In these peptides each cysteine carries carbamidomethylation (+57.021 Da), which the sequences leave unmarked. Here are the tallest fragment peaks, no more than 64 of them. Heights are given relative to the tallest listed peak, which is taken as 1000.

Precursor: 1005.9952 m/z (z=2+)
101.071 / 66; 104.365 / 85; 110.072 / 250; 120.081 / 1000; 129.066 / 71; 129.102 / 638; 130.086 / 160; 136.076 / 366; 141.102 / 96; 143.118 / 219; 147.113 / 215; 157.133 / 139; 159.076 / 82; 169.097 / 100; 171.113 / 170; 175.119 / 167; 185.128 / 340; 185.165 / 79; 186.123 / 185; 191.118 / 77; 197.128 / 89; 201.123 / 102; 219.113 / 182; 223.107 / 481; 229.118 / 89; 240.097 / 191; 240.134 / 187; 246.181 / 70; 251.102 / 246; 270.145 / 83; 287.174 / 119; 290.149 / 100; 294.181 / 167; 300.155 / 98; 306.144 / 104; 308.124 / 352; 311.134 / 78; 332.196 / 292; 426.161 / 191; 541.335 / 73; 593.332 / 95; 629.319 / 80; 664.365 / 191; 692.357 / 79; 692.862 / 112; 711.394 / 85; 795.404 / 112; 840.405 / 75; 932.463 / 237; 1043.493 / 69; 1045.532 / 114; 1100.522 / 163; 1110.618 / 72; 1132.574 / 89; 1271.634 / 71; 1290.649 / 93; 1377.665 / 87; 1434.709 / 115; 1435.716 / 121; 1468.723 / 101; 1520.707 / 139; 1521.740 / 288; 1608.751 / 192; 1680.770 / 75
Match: LAFASSGSGTSIHMAGELFK, probability 0.90
Molecular formula: C89H139N23O28S; Error: -6.1 ppm; Share of listed intensity explained: 49%; Backbone bonds with an ion: 14 of 19; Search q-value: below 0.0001; Order not fixed by the main ion series: L1-A2, G9-T10, S11-I12, G16-L18
Ions assigned:
120.081	imm. F
129.102	y1-H2O
185.128	b2
332.196	b3
1521.740	y15
110.072	imm. H
932.463	y8
147.113	y1
1608.751	y16
664.365	y6
294.181	y2
130.086	y1-NH3
157.133	a2
1435.716	y14 13C
1434.709	y14
795.404	y7
306.144	internal FAS
290.149	internal AFA
300.155	internal GEL
593.332	y5
1290.649	y12
1132.574	y10
1377.665	y13
840.405	y17^2+

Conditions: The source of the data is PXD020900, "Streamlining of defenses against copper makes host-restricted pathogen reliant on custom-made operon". Source organism: Bordetella bronchiseptica. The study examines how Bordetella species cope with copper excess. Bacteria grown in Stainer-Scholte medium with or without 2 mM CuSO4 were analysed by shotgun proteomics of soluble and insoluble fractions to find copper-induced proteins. The peptides result from digestion with trypsin. MS instrument: Q Exactive.